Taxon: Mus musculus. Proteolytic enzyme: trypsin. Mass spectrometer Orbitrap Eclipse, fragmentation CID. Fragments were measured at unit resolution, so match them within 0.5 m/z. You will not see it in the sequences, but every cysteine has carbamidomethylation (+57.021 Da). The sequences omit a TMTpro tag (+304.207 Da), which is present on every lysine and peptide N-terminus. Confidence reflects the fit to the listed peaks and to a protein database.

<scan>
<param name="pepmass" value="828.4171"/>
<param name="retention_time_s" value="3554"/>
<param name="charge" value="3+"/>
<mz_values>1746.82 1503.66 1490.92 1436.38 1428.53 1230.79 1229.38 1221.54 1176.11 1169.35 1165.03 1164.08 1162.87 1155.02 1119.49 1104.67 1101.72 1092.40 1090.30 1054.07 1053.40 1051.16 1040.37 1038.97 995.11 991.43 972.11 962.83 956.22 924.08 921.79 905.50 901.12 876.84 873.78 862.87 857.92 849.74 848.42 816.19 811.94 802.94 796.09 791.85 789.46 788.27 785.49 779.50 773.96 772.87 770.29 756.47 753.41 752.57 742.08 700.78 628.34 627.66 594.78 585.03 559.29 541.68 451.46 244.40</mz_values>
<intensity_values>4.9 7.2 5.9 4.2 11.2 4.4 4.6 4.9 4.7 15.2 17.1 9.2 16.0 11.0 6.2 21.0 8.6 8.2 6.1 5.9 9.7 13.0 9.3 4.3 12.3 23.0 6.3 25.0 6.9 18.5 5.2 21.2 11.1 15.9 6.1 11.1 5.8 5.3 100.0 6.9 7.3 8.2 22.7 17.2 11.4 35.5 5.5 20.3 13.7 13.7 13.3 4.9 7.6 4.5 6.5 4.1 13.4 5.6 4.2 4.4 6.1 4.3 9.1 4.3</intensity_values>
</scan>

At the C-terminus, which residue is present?
Glutamine, i.e. Q.

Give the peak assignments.
y5 at 559.29; y8 at 788.27; y12 at 1229.38; y16 at 1746.82; b5^2 at 628.34; b7^2 at 756.47; b8^2 at 791.85; b9^2 at 848.42; b10^2 at 876.84; b11^2 at 905.50; b12^2 at 962.83; b13^2 at 991.43; b14^2 at 1040.37; b15^2 at 1104.67; b16^2 at 1169.35; y8-H2O at 770.29; y8 M+1 at 789.46

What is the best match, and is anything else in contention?
* KPCPYEQALGGDGPEEQ 0.99

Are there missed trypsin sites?
It has none.

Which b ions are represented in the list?
b5, b7, b8, b9, b10, b11, b12, b13, b14, b15 and b16.

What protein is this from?
Protein unc-93 homolog B1 (Unc93b1, Q8VCW4), residues 582 to 598.